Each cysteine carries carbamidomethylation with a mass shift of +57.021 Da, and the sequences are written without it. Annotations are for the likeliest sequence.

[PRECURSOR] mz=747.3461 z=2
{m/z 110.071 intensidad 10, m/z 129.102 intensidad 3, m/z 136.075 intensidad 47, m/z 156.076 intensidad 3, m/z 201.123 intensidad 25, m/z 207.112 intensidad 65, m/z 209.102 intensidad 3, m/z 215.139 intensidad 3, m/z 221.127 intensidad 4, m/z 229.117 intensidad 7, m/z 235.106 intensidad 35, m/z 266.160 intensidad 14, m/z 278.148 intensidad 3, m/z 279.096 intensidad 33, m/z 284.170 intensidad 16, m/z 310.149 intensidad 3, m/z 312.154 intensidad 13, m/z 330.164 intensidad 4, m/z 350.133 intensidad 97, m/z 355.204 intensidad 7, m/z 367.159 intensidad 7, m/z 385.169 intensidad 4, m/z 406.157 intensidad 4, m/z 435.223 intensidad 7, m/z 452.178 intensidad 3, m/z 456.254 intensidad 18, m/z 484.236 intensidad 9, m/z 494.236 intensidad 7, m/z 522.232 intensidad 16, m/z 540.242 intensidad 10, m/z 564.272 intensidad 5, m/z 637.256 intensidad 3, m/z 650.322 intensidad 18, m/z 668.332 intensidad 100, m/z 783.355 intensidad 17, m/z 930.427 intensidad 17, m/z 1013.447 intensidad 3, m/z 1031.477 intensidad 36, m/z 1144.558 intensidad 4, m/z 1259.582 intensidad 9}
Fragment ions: y(6) (668.332) | b(3) (350.133) | a(2) (207.112) | Imm-Y (136.075) | y(9) (1031.477) | b(2) (235.106) | internal YD (279.096) | internal DI-CO (201.123) | y(4) (456.254) | y(6)-H2O (650.322) | y(8) (930.427) | y(7) (783.355) | y(2) (284.170) | internal PDTAH (522.232) | y(2)-H2O (266.160) | internal DIT-H2O (312.154) | Imm-H (110.071) | y(11) (1259.582) | y(3) (355.204) | internal DI (229.117) | internal DIT (330.164) | internal PDTA (385.169) | y(10) (1144.558) | y(1)-H2O (129.102) | internal AH (209.102) | internal IT (215.139) | internal TAH (310.149)
Top candidate: AYDITFDPDTAHK - 99%
Chemical formula: C67H96N16O23 | Calculated mass: 1492.6834 Da | Precursor mass error: -3.9 ppm | Matched intensity: 90% | Bond coverage: 9 of 12 | Protein match: Tripartite motif-containing protein 16 (TRIM16, O95361) | Position in protein: 372-384 | Taxon: Homo sapiens | Residues whose order the peaks leave open: A1-Y2, P8-D9, H12-K13

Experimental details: The sample was obtained from Homo sapiens. Ions fragmented via HCD.